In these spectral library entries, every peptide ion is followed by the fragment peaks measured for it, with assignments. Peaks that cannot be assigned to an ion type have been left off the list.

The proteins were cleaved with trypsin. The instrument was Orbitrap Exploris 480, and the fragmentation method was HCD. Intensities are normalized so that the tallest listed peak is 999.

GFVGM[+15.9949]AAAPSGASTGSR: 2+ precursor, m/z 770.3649
```
120.08 20 <imm F>
175.12 42 <y1>
177.10 56 <a2>
205.06 42 <internal GM[+15.9949]>
205.10 85 <b2>
219.08 19 <internal M[+15.9949]A>
276.10 54 <internal GM[+15.9949]A>
304.13 27 <internal VGM[+15.9949]>
304.16 24 <b3>
319.17 20 <y3>
347.14 35 <internal GM[+15.9949]AA>
361.15 19 <internal M[+15.9949]AAA>
361.19 30 <b4>
375.17 23 <internal VGM[+15.9949]A>
410.20 18 <y9^2>
444.23 31 <b5-CH4SO>
480.23 18 <a5>
507.25 27 <y5>
508.22 23 <b5>
515.26 68 <b6-CH4SO>
579.26 36 <b6>
586.30 75 <b7-CH4SO>
632.28 22 <b7-H2O>
635.31 36 <y7>
650.30 46 <b7>
657.34 54 <b8-CH4SO>
693.34 22 <a8>
703.32 27 <b8-H2O>
721.33 47 <b8>
738.37 71 <prec-CH4SO^2>
801.39 18 <y9-H2O>
819.40 999 <y9>
890.43 407 <y10>
961.47 351 <y11>
1032.51 252 <y12>
1115.54 16 <y13-CH4SO>
1172.57 65 <y14-CH4SO>
1179.54 37 <y13>
1236.56 97 <y14>
```
Assignment confidence: almost certain, 99%

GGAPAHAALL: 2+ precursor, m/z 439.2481
```
110.07 360 <imm H>
115.05 181 <b2>
132.10 999 <y1>
186.09 210 <b3>
245.19 212 <y2>
280.14 60 <internal AHA>
306.16 92 <internal PAH>
346.71 163 <y7^2>
377.19 216 <internal APAH>
448.23 617 <internal PAHAA>
491.24 59 <b6>
561.31 460 <internal PAHAAL>
562.27 186 <b7>
605.31 105 <a8>
633.31 577 <b8>
692.41 233 <y7>
718.40 115 <a9>
746.39 323 <b9>
```
Assignment confidence: almost certain, 99%

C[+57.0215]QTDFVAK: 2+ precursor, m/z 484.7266
```
101.07 81 <imm Q>
120.08 289 <imm F>
129.10 558 <y1-H2O>
130.09 383 <y1-NH3>
133.04 721 <a1>
147.11 689 <y1>
200.14 102 <y2-H2O>
201.12 89 <y2-NH3>
217.08 91 <internal TD>
218.15 773 <y2>
272.07 183 <b2-NH3>
289.10 306 <b2>
317.22 174 <y3>
364.15 251 <internal TDF>
390.14 79 <b3>
463.22 93 <internal TDFV>
464.29 258 <y4>
475.72 206 <prec-H2O^2>
488.14 85 <b4-NH3>
505.17 94 <b4>
634.23 92 <b5-H2O>
652.24 89 <b5>
680.36 999 <y6>
791.40 394 <y7-NH3>
808.42 126 <y7>
```
Assignment confidence: almost certain, 99%

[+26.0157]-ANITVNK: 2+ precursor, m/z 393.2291
```
129.10 661 <y1-H2O>
130.09 189 <y1-NH3>
147.11 353 <y1>
173.13 66 <internal TV-CO>
183.11 49 <internal TV-H2O>
184.11 449 <a2>
197.13 54 <internal IT-H2O>
201.12 68 <internal TV>
212.10 999 <b2>
215.14 59 <internal IT>
243.15 51 <y2-H2O>
244.13 167 <y2-NH3>
261.16 564 <y2>
325.19 106 <b3>
360.22 316 <y3>
384.71 111 <prec-NH3^2>
408.22 152 <b4-H2O>
409.21 130 <b4-NH3>
426.24 90 <b4>
461.27 512 <y4>
574.36 348 <y5>
671.37 41 <y6-NH3>
688.40 42 <y6>
```
Assignment confidence: highly likely, 90%